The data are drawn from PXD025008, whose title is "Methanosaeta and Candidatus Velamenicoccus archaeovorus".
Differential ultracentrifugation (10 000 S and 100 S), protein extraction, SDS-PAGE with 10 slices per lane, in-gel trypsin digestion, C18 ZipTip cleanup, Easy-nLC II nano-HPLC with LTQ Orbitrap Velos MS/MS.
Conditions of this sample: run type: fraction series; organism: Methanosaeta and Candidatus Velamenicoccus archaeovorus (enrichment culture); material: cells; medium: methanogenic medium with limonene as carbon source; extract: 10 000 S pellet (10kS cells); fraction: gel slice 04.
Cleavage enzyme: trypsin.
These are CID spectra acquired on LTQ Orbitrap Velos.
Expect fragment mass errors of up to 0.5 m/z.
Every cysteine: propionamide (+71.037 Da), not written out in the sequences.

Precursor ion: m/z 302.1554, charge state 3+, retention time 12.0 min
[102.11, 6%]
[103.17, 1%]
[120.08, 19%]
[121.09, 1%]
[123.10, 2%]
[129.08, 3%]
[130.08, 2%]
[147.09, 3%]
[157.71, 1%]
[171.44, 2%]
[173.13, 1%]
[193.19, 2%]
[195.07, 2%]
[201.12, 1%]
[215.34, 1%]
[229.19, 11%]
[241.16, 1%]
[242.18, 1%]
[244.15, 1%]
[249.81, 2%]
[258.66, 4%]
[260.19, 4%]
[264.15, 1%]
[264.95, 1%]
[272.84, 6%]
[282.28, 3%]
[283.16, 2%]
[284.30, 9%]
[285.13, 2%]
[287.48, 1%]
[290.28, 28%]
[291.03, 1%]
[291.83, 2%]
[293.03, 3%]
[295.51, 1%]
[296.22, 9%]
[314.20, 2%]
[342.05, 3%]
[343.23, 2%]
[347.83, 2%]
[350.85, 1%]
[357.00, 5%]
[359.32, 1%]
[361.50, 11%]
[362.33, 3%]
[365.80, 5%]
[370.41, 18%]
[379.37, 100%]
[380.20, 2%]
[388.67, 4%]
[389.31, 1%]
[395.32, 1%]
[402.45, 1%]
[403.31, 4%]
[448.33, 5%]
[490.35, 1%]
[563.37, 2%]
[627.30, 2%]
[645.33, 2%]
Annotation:
147.09  y1 +K
260.19  y2 +I
361.50  y3 +T
448.33  y4 +S
563.37  y5 +D
282.28  y5(2+)
379.37  y7(2+) +GH
342.05  b3 +FGH
229.19  b4(2+) +D
272.84  b5(2+) +S
645.33  b6 +T
129.08  y1-H2O
370.41  y7-H2O(2+)
296.22  p-H2O(3+)
120.08  immonium F
362.33  y3+i
Leading candidate: FGHDSTIK
Match probability: 99%
PTMs: none | Chemical formula: C40H61N11O13 | Calculated monoisotopic mass: 903.4450 Da | Intensity explained: 63% | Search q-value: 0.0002 | Neutral mass: 903.444 Da